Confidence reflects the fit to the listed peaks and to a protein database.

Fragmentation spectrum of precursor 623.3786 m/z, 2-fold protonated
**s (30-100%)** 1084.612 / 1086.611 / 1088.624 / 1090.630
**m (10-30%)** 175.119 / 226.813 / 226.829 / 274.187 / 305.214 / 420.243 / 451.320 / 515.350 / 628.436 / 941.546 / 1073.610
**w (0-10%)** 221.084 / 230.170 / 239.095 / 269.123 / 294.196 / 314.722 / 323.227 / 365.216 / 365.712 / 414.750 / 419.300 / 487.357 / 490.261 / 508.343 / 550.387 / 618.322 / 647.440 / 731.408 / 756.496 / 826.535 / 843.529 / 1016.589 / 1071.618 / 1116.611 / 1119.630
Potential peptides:
1. (tmtpro)-PIIQSVER: almost certain, 99%
Theoretical neutral mass: 1244.7413 Da; Share of listed intensity explained: 17%; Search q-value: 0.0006; Residues the ladder does not order: P1-I2, V6-E7
Fragment ions: y1 175.119, b2 515.350, b3 628.436, tag ion 305.214, b5 843.529, y6 731.408, b4 756.496, y5 618.322, y4 490.261, a2 487.357

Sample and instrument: Protein digestion was performed with trypsin. Note that the instrument was Orbitrap Fusion Lumos.